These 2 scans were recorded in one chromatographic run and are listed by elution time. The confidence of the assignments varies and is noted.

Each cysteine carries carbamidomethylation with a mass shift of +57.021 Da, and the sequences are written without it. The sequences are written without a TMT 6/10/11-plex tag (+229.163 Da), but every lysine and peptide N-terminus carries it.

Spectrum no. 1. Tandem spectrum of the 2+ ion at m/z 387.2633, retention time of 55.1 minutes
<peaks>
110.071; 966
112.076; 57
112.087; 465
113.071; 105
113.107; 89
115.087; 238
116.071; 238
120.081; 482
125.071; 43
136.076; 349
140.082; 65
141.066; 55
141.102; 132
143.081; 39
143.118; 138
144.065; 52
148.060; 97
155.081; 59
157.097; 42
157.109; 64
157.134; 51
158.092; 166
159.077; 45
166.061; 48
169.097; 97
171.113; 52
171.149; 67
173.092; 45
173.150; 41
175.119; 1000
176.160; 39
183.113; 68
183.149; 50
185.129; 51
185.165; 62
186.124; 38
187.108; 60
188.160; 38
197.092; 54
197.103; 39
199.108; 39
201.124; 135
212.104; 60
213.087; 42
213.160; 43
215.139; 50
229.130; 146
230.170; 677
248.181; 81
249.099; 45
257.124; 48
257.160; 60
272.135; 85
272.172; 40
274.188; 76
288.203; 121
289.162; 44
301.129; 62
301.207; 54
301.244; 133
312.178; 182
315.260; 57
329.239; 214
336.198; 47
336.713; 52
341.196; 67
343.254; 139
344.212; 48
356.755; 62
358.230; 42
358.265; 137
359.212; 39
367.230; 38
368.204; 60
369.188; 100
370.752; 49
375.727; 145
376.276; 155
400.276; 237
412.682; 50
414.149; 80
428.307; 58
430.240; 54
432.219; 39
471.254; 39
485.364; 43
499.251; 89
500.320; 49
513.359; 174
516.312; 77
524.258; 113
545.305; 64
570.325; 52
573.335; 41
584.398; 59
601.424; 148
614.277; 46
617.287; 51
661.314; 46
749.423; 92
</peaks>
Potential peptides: unidentified

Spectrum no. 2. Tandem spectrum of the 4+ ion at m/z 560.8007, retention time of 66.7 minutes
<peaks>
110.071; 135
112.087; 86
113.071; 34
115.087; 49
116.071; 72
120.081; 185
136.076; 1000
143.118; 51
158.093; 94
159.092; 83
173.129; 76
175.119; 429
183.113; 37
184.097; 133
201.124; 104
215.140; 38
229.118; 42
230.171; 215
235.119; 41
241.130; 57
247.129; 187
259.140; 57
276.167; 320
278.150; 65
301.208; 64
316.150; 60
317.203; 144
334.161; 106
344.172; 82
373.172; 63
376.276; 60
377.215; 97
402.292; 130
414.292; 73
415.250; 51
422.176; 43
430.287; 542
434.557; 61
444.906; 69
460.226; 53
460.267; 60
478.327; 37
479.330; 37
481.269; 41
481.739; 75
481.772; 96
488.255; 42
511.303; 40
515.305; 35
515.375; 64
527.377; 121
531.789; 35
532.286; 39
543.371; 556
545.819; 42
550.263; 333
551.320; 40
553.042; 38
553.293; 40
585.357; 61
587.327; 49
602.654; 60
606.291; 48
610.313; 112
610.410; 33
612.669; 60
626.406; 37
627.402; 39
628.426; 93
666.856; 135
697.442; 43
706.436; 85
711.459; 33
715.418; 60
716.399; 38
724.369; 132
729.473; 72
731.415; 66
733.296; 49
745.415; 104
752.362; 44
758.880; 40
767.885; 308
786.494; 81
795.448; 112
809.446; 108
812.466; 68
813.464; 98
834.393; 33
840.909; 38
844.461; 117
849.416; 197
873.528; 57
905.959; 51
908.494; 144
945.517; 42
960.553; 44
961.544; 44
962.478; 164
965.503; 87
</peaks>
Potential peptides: unassigned

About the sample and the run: The material is from Synechococcus elongatus PCC 7942 = FACHB-805. The sample: strain: PCC 7942; time: dawn; extract: insoluble pellet fraction. Proteins were proteolysed with trypsin. MS/MS on Orbitrap Fusion Lumos, fragmentation by HCD.